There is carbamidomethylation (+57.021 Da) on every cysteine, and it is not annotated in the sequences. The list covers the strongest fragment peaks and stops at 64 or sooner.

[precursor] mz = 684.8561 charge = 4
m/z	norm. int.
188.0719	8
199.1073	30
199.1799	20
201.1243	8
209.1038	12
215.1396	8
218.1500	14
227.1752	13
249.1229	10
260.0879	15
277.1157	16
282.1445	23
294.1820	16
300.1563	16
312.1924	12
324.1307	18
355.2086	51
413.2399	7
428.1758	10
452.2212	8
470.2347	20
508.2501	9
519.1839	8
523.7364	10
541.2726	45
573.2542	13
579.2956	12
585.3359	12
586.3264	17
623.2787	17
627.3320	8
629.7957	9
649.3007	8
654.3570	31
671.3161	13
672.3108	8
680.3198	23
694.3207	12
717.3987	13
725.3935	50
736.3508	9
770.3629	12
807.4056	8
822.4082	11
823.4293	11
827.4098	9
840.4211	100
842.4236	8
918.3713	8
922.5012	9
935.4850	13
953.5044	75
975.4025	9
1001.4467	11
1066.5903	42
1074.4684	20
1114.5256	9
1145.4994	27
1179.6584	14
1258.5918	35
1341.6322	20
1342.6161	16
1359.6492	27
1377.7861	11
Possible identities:
- SGDCVYVHGVALTPTILLN(+0.98)ALADHAK, 0.99
Elemental formula: C121H194N32O38S
Error: +0.0 ppm
Share of listed intensity explained: 78%
Bond coverage: 18 of 25
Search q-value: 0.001
Species: Trichuris suis
Precursor neutral mass: 2735.395 Da
Order not fixed by the main ion series: S1-D3, C4-V5, Y6-H8, P14-T15, A25-K26
Peaks accounted for: int. TP (199.1073), int. IL-28 (199.1799), y2-17 (201.1243), int. HA (209.1038), int. LT (215.1396), y2 (218.1500), int. IL (227.1752), b3 (260.0879), int. TPT-18 (282.1445), int. LTP-18 (294.1820), int. TPT (300.1563), int. LTP (312.1924), int. ADH (324.1307), y3 (355.2086), int. LTPT (413.2399), y4-18 (452.2212), y4 (470.2347), b5 (519.1839), y5 (541.2726), b11(2+) (573.2542), b12(2+) (629.7957), y6 (654.3570), b13-18(2+) (671.3161), b13(2+) (680.3198), y7 (725.3935), b15-18(2+) (770.3629), y8-18 (822.4082), y8 (840.4211), b8 (918.3713), y9-18 (935.4850), y9 (953.5044), b9 (975.4025), y10 (1066.5903), b10 (1074.4684), b11 (1145.4994), y11 (1179.6584), b12 (1258.5918), b13-18 (1341.6322), b13 (1359.6492), y13 (1377.7861)

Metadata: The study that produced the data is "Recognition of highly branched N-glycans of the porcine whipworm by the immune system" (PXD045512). organism=Trichuris suis. Enzyme: trypsin. Source instrument: Q Exactive.